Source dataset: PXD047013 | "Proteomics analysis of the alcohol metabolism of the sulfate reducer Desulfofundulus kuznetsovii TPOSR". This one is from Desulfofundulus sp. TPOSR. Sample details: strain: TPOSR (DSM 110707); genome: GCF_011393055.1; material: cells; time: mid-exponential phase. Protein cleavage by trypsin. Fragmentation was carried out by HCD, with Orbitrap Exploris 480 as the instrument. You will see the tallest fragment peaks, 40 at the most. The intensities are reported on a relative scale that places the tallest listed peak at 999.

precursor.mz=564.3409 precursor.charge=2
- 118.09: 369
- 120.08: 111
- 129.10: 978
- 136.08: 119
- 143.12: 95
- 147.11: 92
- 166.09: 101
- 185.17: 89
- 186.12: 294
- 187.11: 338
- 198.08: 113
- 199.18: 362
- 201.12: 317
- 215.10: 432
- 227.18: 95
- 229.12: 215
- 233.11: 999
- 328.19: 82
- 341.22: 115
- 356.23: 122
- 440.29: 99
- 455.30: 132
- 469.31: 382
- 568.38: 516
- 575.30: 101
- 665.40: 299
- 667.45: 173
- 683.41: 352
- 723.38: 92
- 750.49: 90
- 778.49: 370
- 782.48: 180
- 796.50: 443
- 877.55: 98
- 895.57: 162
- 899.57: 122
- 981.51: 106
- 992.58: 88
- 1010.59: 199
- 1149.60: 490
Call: EVVKGGLLVDV [0.99]
Modifications: none
Calculated mass: 1126.6598 Da
Share of listed intensity explained: 58%
Cleavages seen: 6 of 10
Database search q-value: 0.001
Precursor neutral mass: 1126.667 Da
Order not fixed by the main ion series: E1-V2, K4-L7
Peak labels: 118.09 y1, 233.11 y2, 899.57 y9, 229.12 b2, 328.19 b3, 683.41 b7, 796.50 b8, 895.57 b9, 1010.59 b10, 215.10 y2-H2O, 782.48 y8-H2O, 665.40 b7-H2O, 778.49 b8-H2O, 877.55 b9-H2O, 992.58 b10-H2O, 201.12 a2, 186.12 KG internal, 199.18 LL-CO internal, 227.18 LL internal, 341.22 GGLL internal, 356.23 KGGL internal